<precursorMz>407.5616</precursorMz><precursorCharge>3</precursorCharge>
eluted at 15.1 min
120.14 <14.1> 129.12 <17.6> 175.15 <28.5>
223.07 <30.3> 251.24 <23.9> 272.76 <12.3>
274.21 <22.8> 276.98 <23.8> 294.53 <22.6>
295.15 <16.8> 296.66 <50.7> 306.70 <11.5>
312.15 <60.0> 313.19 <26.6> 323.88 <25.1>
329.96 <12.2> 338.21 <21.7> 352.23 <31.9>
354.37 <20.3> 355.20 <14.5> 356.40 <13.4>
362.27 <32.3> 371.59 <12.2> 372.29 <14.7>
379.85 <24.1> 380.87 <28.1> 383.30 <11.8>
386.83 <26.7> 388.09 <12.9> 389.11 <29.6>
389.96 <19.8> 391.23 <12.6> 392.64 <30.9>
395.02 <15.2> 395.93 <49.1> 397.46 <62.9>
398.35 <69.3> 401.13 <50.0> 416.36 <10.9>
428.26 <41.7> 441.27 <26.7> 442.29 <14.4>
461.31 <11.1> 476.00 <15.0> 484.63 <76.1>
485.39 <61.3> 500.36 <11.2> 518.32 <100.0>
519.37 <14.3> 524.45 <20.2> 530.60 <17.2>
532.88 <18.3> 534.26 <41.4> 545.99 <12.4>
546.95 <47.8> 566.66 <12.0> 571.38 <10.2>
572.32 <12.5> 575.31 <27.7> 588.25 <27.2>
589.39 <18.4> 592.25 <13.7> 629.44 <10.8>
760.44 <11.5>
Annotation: y3 = 362.27, y4 = 461.31, y5 = 518.32, y6^2 = 323.88, y7^2 = 397.46, y9^2 = 532.88, b3 = 428.26, b4 = 575.31, b5^2 = 352.23, b6 = 760.44, b6^2 = 380.87, b2-H2O = 295.15, a1 or y1-H2O = 129.12, F immonium = 120.14, y5 isotope = 519.37
Sequence: (cam)-VRDFQGVSKK - medium, 75%

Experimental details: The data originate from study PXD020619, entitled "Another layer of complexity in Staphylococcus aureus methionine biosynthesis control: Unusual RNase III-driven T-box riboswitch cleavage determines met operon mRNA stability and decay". Organism: Staphylococcus aureus subsp. aureus str. Newman. Recorded for this sample: strain: Newman; material: cells; medium: chemically defined medium without methionine; treatment: methionine addition after methionine deprivation; dose: 10 mM methionine; time: 60 min after methionine addition; method: Orbitrap Elite, label-free. The digesting enzyme was trypsin. The spectra were recorded with CID fragmentation. Expect fragment mass errors of up to 0.5 m/z.